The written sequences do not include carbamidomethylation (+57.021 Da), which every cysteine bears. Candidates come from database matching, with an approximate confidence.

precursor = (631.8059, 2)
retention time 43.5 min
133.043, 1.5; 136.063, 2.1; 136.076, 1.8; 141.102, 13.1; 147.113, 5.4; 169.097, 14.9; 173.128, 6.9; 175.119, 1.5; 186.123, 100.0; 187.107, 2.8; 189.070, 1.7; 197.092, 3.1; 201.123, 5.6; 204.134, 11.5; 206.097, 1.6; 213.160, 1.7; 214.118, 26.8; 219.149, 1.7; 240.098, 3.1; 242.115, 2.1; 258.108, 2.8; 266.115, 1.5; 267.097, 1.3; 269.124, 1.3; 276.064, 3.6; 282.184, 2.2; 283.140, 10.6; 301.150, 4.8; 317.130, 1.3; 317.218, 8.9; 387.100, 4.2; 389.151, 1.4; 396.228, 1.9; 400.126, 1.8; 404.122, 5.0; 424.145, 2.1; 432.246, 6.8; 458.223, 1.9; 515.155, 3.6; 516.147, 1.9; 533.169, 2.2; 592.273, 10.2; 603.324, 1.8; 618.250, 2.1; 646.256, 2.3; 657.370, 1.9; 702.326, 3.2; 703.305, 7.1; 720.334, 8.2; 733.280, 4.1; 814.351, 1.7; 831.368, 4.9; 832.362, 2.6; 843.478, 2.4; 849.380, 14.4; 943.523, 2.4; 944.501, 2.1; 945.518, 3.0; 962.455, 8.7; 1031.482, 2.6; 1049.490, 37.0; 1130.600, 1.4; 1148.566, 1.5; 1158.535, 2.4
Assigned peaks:
  186.123 a2+
  1049.490 y9+
  214.118 b2+
  849.380 y7+
  204.134 y2+
  283.140 b3-H2O+
  592.273 y5+
  317.218 y3+
  962.455 y8+
  720.334 y6+
  703.305 y6-NH3+
  173.128 int(SL-CO)
  432.246 y4+
  201.123 int(SL)
  147.113 y1+
  404.122 int(QCD)
  831.368 b7+
  301.150 b3+
  276.064 int(CD)
  702.326 y6-H2O+
  197.092 b2-NH3+
  240.098 int(EQ-H2O)
  258.108 int(EQ)
  187.107 y2-NH3+
  832.362 y7-NH3+
  1031.482 y9-H2O+
  533.169 int(EQCD)
  458.223 int(SLEQ)
  396.228 b4-H2O+
  814.351 b7-NH3+
  1148.566 y10+
  133.043 imm. C(cam)
  389.151 int(CDL)
Ranking: {"NVSLEQCDLGK": "very high, 99%"}
Mods: only the fixed ones | Formula: C51H87N15O20S | Theoretical neutral mass: 1261.5973 Da | Error: -0.0 ppm | Intensity explained: 78% | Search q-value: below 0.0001 | Organism: Cupriavidus metallidurans | Observed mass: 1261.597 Da

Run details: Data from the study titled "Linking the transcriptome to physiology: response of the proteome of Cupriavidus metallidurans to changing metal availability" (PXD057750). The sample was sourced from Cupriavidus metallidurans CH34. Protein cleavage by trypsin. Acquisition: HCD on Orbitrap Exploris 480.